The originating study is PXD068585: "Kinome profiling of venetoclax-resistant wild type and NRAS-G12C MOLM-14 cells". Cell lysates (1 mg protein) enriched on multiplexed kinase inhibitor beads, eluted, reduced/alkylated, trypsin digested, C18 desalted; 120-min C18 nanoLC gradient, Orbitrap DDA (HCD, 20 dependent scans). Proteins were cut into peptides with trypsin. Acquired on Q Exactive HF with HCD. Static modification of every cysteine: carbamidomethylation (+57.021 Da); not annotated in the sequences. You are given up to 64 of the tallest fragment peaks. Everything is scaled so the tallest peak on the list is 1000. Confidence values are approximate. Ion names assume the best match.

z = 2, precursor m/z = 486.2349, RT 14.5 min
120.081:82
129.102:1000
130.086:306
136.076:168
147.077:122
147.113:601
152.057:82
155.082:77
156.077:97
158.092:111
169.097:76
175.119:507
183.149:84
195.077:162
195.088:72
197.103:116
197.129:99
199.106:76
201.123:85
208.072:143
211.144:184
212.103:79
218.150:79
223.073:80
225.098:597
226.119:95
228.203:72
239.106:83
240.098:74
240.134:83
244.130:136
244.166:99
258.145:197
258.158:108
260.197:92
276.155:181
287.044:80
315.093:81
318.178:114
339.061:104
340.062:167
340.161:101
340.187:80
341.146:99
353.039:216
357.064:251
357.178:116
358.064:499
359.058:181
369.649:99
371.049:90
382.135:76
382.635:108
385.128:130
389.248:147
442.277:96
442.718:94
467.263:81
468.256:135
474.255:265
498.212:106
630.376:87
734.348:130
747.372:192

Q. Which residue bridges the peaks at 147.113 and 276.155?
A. Subtraction gives 129.042, which matches the residue mass of glutamate (E) (129.043).

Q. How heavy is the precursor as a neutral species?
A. M = (m/z − 1.00728) × 2 = 970.455 Da.

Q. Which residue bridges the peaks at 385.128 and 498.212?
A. The separation is 113.084, consistent with leucine or isoleucine (L/I) at residue mass 113.084.

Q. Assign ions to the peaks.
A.
147.113: y1 +K
276.155: y2 +E
474.255: y4 +PT
747.372: y6 +CL
442.718: y7^2 +H
225.098: b2 +SH
385.128: b3 +C
498.212: b4 +L
129.102: y1-H2O
130.086: y1-NH3
258.145: y2-H2O
197.103: a2

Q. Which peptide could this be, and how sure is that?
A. SHCLPTEK
Chance of being right: 99%
Also possible: none

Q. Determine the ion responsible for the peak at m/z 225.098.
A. m/z 225.098 is labelled b2, which refers to the first 2 residues (SH), charge 1+.